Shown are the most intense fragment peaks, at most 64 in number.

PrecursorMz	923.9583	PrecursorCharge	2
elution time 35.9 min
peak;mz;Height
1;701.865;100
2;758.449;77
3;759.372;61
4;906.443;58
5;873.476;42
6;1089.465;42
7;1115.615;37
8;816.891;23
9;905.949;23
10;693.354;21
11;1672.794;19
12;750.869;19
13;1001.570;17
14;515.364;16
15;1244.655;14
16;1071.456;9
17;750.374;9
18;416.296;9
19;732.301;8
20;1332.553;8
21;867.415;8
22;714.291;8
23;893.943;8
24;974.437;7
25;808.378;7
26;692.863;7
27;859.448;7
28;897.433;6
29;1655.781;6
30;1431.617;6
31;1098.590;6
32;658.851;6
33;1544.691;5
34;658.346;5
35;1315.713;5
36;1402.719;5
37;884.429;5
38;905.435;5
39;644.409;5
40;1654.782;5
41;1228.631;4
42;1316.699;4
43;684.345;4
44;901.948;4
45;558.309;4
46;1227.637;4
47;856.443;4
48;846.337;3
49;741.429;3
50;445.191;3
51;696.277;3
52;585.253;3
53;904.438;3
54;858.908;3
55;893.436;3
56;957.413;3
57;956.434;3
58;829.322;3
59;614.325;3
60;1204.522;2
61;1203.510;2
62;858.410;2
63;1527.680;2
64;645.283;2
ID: LTDDSAENKDNEVLKR - firm
Modified residues: none
Chemical formula: C75H127N23O31
Monoisotopic mass: 1845.9068 Da
Precursor mass error: -2.6 ppm
Intensity explained: 82%
Stretches of unproven order: none
Peaks accounted for:
y3	416.296
y4	515.364
y5	644.409
y6	758.449
y7	873.476
y8	1001.570
y9	1115.615
y9++	558.309
y10	1244.655
y11++	658.346
y12	1402.719
y12++	701.865
y13++	759.372
y14++	816.891
y15++	867.415
b4	445.191
b7	732.301
b8	846.337
b9	974.437
b10	1089.465
b11	1203.510
b12	1332.553
b13	1431.617
b14	1544.691
b15	1672.794
y6-NH3	741.429
y7-NH3	856.443
y9-NH3	1098.590
y10-NH3	1227.637
y12-H2O++	692.863
y12-NH3++	693.354
y13-H2O++	750.374
y13-NH3++	750.869
y14-NH3++	808.378
y15-H2O++	858.410
y15-NH3++	858.908
b6-H2O	585.253
b7-H2O	714.291
b8-NH3	829.322
b9-H2O	956.434
b9-NH3	957.413
b10-H2O	1071.456
b14-NH3	1527.680
b15-H2O	1654.782
b15-NH3	1655.781
y11++ 13C	658.851
b11 13C	1204.522
y10-NH3 13C	1228.631

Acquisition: The digest was prepared with trypsin. Measured on LTQ Orbitrap Velos (CID).